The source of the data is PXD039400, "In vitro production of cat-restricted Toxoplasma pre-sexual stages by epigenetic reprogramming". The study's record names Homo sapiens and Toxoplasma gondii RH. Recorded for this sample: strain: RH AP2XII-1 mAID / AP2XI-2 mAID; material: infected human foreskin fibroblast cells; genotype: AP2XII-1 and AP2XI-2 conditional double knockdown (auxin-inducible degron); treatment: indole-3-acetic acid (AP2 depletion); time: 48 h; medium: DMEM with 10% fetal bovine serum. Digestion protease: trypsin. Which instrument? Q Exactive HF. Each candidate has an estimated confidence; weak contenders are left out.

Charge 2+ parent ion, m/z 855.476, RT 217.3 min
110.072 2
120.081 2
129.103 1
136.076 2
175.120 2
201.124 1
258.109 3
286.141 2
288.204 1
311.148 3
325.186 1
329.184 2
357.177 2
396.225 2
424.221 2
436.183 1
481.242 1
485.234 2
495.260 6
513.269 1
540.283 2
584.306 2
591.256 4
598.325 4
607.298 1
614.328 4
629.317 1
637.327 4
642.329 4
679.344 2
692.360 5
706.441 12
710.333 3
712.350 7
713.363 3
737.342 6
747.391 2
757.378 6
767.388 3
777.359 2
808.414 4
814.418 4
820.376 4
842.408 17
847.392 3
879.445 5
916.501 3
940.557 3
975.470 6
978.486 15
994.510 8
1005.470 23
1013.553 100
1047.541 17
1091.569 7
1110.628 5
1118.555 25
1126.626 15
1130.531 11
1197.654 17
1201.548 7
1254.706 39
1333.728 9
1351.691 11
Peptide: ADAVVGALPGLSGQWIR [99%]
Formula: C77H124N22O22
Monoisotopic mass: 1708.9261 Da
Matched intensity: 35%
Cleavages seen: 9 of 16
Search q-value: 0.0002
Protein match: AT hook motif-containing protein (BN1205_093380, A0A125YFW2)
Taxon: Toxoplasma gondii
Observed mass: 1708.937 Da
Fragment matches:
110.072 2 ?
120.081 2 ?
129.103 1 ?
136.076 2 ?
175.120 2 y1
201.124 1 int. LS
258.109 3 b3
286.141 2 int. DAV
288.204 1 y2
311.148 3 ?
325.186 1 ?
329.184 2 a4
357.177 2 b4
396.225 2 ?
424.221 2 ?
436.183 1 ?
481.242 1 ?
485.234 2 ?
495.260 6 b6-H2O
513.269 1 b6
540.283 2 int. PGLSGQ
584.306 2 b7
591.256 4 ?
598.325 4 ?
607.298 1 ?
614.328 4 ?
629.317 1 ?
637.327 4 ?
642.329 4 ?
679.344 2 ?
692.360 5 ?
706.441 12 ?
710.333 3 ?
712.350 7 ?
713.363 3 ?
737.342 6 ?
747.391 2 ?
757.378 6 ?
767.388 3 ?
777.359 2 ?
808.414 4 ?
814.418 4 ?
820.376 4 ?
842.408 17 ?
847.392 3 ?
879.445 5 ?
916.501 3 y8
940.557 3 ?
975.470 6 ?
978.486 15 ?
994.510 8 ?
1005.470 23 ?
1013.553 100 y9
1047.541 17 ?
1091.569 7 ?
1110.628 5 ?
1118.555 25 ?
1126.626 15 ?
1130.531 11 ?
1197.654 17 ?
1201.548 7 ?
1254.706 39 y12
1333.728 9 ?
1351.691 11 ?